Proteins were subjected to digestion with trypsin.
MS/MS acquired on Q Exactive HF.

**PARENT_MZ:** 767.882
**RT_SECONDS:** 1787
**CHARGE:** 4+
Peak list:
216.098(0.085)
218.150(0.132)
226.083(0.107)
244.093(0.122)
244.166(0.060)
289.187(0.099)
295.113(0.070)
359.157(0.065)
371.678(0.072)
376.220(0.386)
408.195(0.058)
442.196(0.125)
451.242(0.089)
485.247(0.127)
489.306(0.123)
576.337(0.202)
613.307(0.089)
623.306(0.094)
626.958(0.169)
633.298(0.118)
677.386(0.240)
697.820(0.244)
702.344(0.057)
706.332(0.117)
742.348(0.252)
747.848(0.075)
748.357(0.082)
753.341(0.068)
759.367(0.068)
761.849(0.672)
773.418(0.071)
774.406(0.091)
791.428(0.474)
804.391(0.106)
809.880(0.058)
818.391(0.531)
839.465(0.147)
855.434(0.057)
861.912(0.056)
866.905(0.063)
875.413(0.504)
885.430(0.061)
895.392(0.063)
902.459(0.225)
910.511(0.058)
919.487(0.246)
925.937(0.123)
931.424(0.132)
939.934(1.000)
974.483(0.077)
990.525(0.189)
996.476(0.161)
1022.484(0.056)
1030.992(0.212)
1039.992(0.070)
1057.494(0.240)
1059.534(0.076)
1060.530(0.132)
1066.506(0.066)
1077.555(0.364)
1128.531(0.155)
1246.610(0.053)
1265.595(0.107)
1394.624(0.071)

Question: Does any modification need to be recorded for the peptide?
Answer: No.

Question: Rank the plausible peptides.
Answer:
#1 RQAEQELSDAHEQLNELSAQNTSISAAK (near certain)

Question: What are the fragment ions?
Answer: internal NT (216.098), y2+ (218.150), internal NE-H2O (226.083), internal NE (244.093), y3+ (289.187), b6++ (371.678), y4+ (376.220), y9-H2O++ (451.242), b4+ (485.247), y5+ (489.306), y6+ (576.337), b5+ (613.307), b16+++ (626.958), b11++ (633.298), y7+ (677.386), b12++ (697.820), b6+ (742.348), b13-NH3++ (753.341), b13++ (761.849), y8-H2O+ (773.418), y8-NH3+ (774.406), y8+ (791.428), b14-NH3++ (809.880), b14++ (818.391), b7+ (855.434), b15-NH3++ (866.905), b15++ (875.413), y17++ (902.459), y9+ (919.487), b16-NH3++ (931.424), b16++ (939.934), y10+ (990.525), b17++ (996.476), b18-H2O++ (1030.992), b18++ (1039.992), b9+ (1057.494), y11-NH3+ (1060.530), b19-H2O++ (1066.506), y11+ (1077.555), b10+ (1128.531), b11+ (1265.595), b12+ (1394.624)

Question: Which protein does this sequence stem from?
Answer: Myosin heavy chain isoform L (Mhc, A0A1B1NJ80, Locusta migratoria), residues 1707 to 1734.

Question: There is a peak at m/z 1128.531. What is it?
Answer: m/z 1128.531 is assigned as b10+, that is, the first 10 residues (RQAEQELSDA), charge 1+.

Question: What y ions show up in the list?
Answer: y2, y3, y4, y5, y6, y7, y8, y9, y10, y11 and y17.

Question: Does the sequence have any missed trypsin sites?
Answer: 1 found, after R1.